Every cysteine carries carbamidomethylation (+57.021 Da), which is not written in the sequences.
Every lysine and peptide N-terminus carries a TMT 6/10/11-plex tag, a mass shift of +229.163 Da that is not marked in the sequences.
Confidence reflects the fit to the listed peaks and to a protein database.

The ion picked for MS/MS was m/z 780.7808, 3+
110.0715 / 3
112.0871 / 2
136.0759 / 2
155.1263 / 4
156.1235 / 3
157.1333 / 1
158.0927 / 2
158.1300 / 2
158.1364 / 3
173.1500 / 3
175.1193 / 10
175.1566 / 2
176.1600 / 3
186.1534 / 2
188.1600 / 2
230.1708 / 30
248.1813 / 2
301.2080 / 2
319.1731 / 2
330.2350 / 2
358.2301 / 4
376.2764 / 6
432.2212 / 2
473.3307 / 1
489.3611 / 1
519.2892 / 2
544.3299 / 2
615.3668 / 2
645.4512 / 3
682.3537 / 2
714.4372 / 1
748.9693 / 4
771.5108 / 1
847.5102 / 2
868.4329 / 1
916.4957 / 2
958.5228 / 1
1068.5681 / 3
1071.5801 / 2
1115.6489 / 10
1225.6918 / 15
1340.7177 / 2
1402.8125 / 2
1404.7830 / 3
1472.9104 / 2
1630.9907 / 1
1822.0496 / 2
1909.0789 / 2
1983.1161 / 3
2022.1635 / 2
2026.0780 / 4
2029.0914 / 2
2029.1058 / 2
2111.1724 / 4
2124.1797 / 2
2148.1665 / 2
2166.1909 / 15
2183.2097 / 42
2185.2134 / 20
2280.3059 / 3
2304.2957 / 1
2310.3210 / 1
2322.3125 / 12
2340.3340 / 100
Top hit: QGKVEDKWYSLSGR
Posterior probability: 99%
Monoisotopic mass: 2339.3206 Da | Share of listed intensity explained: 52% | Bonds covered: 9 of 13 | Protein match: Toll-interacting protein (TOLLIP, Q9H0E2) | Protein positions: 144-157 | Organism: Homo sapiens | Measured neutral mass: 2339.321 Da
Peak assignments:
110.0715 / 3 unassigned
112.0871 / 2 immonium R-NH3
136.0759 / 2 immonium Y
155.1263 / 4 unassigned
156.1235 / 3 unassigned
157.1333 / 1 unassigned
158.0927 / 2 y1-NH3
158.1300 / 2 unassigned
158.1364 / 3 unassigned
173.1500 / 3 unassigned
175.1193 / 10 y1
175.1566 / 2 unassigned
176.1600 / 3 unassigned
186.1534 / 2 unassigned
188.1600 / 2 unassigned
230.1708 / 30 cleaved tag
248.1813 / 2 unassigned
301.2080 / 2 unassigned
319.1731 / 2 y3
330.2350 / 2 a1
358.2301 / 4 b1
376.2764 / 6 unassigned
432.2212 / 2 unassigned
473.3307 / 1 unassigned
489.3611 / 1 unassigned
519.2892 / 2 y5
544.3299 / 2 unassigned
615.3668 / 2 unassigned
645.4512 / 3 unassigned
682.3537 / 2 y6
714.4372 / 1 unassigned
748.9693 / 4 unassigned
771.5108 / 1 unassigned
847.5102 / 2 unassigned
868.4329 / 1 y7
916.4957 / 2 unassigned
958.5228 / 1 unassigned
1068.5681 / 3 unassigned
1071.5801 / 2 unassigned
1115.6489 / 10 b6
1225.6918 / 15 y8
1340.7177 / 2 y9
1402.8125 / 2 unassigned
1404.7830 / 3 unassigned
1472.9104 / 2 b7
1630.9907 / 1 unassigned
1822.0496 / 2 b9
1909.0789 / 2 b10
1983.1161 / 3 y13
2022.1635 / 2 b11
2026.0780 / 4 unassigned
2029.0914 / 2 unassigned
2029.1058 / 2 unassigned
2111.1724 / 4 unassigned
2124.1797 / 2 unassigned
2148.1665 / 2 unassigned
2166.1909 / 15 unassigned
2183.2097 / 42 unassigned
2185.2134 / 20 unassigned
2280.3059 / 3 unassigned
2304.2957 / 1 unassigned
2310.3210 / 1 unassigned
2322.3125 / 12 unassigned
2340.3340 / 100 p

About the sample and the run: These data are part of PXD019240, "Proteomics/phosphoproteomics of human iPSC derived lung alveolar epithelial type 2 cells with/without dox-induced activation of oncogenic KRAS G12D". Source species: Homo sapiens. Conditions of this sample: strain: iPSC line with NKX2-1 GFP and SFTPC tdTomato reporters; material: iPSC-derived alveolar epithelial type 2 cells; genotype: doxycycline-inducible KRAS G12D in AAVS1; extract: whole proteome; tmt mix: doxycycline vs vehicle. The digest was prepared with trypsin. Spectrometer: Q Exactive HF-X. Multiply charged fragments may be listed at their singly charged m/z, since the data were charge-deconvoluted.